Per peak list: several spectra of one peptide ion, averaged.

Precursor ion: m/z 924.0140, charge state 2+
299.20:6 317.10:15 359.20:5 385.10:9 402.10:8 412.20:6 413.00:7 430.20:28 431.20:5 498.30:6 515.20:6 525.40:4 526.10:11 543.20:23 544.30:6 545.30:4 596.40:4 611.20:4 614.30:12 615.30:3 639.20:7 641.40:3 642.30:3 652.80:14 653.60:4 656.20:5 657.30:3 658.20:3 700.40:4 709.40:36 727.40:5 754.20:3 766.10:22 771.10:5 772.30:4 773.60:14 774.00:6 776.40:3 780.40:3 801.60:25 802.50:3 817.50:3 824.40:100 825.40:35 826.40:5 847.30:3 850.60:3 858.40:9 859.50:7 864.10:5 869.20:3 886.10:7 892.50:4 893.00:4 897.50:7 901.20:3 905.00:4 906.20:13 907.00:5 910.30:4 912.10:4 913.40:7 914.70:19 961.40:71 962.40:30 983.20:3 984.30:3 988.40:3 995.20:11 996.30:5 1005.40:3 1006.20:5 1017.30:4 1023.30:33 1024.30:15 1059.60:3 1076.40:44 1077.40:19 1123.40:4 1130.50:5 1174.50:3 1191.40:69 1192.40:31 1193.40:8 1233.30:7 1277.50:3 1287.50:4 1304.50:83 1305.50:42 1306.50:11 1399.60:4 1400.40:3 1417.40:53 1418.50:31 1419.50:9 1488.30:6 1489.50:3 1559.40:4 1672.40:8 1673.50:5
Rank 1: MNAIIIDDHPLAIAAIR - secure, 99%
Mods: none; Bonds covered: 10 of 16; Protein match: DNA-binding transcriptional activator EvgA (evgA, P0ACZ4); Residues: 1-17; Order not shown by the fragments: A12-A14, A15-R17
Fragment assignments:
y3 359.20
y6 614.30
y7 727.40
y8 824.40
y9 961.40
y10 1076.40
y11 1191.40
y14^2 766.10
y15^2 801.60
y16^2 858.40
b3 317.10
b6 656.20
b9 1023.30
y11-17 1174.50
b5-17 526.10
b6-17 639.20
b7-17 754.20
b8-17 869.20
b9-18 1005.40
a4 402.10
a5 515.20
y4 or b4 430.20
y5 or b5 543.20
y12^2 or b12^2 652.80
y12 or b12 1304.50
b13 or y13 1417.40
parent-18^2 914.70
y6 13C 615.30
y8 13C 825.40
y9 13C 962.40
b9 13C 1024.30
y10 13C 1077.40
y11 13C 1192.40

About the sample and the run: The specimen is from Escherichia coli. Fragmented by CID. The fragment scans are low resolution (about ±0.5 m/z).